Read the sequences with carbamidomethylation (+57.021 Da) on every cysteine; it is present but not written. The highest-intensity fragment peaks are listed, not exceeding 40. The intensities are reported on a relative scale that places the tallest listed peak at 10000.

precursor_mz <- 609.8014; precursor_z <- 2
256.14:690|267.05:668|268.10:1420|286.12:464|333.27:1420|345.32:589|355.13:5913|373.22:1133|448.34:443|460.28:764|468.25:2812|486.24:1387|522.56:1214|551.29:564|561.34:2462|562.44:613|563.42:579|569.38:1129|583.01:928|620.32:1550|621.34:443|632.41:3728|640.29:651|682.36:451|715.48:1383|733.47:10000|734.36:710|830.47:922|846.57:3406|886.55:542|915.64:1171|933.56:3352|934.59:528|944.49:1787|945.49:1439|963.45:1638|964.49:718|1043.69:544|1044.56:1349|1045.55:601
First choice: [Acetyl]-NESLTATDGLR (fairly high)
PTMs: acetylation on the N-terminus
Precursor mass error: -0.4 ppm
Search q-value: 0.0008
Precursor neutral mass: 1217.588 Da
Assignments: 345.32 y3 | 460.28 y4 | 561.34 y5 | 632.41 y6 | 733.47 y7 | 846.57 y8 | 933.56 y9 | 286.12 b2 | 373.22 b3 | 486.24 b4 | 1044.56 b10 | 715.48 y7-H2O | 915.64 y9-H2O | 268.10 b2-H2O | 355.13 b3-H2O | 468.25 b4-H2O | 569.38 b5-H2O | 640.29 b6-H2O | 562.44 y5 M+1 | 734.36 y7 M+1 | 934.59 y9 M+1

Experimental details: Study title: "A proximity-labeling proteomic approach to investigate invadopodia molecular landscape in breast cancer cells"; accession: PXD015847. Material from Homo sapiens was analysed. Recorded for this sample: strain: MDA-MB-231; material: cells; extract: avidin pulldown of biotinylated proteins. For digestion, trypsin was used. Measured on LTQ Orbitrap Velos. Fragment m/z values are accurate only to about 0.5.